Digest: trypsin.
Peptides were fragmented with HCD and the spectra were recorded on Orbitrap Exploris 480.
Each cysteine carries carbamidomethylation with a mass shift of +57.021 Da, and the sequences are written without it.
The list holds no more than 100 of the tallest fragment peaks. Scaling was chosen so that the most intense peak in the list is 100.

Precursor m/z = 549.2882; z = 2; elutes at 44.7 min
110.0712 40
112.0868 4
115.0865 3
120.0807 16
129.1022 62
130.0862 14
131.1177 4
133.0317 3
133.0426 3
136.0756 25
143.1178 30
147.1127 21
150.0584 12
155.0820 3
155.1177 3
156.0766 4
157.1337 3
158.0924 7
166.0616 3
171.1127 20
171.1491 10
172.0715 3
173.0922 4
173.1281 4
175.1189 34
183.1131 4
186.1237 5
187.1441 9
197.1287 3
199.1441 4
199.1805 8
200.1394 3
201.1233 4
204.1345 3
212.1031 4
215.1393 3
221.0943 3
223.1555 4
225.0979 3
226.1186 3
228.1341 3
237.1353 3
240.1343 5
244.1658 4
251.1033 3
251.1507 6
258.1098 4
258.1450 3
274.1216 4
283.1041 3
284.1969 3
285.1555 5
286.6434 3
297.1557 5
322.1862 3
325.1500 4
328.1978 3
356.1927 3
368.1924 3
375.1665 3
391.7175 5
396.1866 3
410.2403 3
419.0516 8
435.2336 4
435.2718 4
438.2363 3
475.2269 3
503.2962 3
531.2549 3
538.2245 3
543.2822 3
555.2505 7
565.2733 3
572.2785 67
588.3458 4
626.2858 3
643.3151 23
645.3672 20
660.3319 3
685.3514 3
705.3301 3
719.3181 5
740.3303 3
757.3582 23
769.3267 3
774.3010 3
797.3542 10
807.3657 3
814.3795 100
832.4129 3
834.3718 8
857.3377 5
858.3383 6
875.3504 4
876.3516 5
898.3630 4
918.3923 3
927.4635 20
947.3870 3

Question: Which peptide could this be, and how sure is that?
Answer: GLIGNAPNGER
Probability correct: 0.99

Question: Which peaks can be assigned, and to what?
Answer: 112.0868 [imm(R-NH3)] | 143.1178 [a2] | 158.0924 [y1-NH3] | 171.1127 [b2] | 172.0715 [int(GN)] | 175.1189 [y1] | 212.1031 [int(PN)] | 284.1969 [b3] | 285.1555 [int(IGN)] | 286.6434 [y5++] | 356.1927 [int(IGNA)] | 438.2363 [b5-NH3] | 475.2269 [y4] | 555.2505 [y5-NH3] | 572.2785 [y5] | 626.2858 [y6-NH3] | 643.3151 [y6] | 740.3303 [y7-NH3] | 757.3582 [y7] | 797.3542 [y8-NH3] | 814.3795 [y8] | 927.4635 [y9]

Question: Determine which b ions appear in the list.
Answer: b2 and b3.

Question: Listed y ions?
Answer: y1, y4, y5, y6, y7, y8 and y9.

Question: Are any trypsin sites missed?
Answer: No missed sites.

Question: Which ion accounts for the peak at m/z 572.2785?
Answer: m/z 572.2785 is assigned as y5, that is, the last 5 residues (PNGER), charge 1+.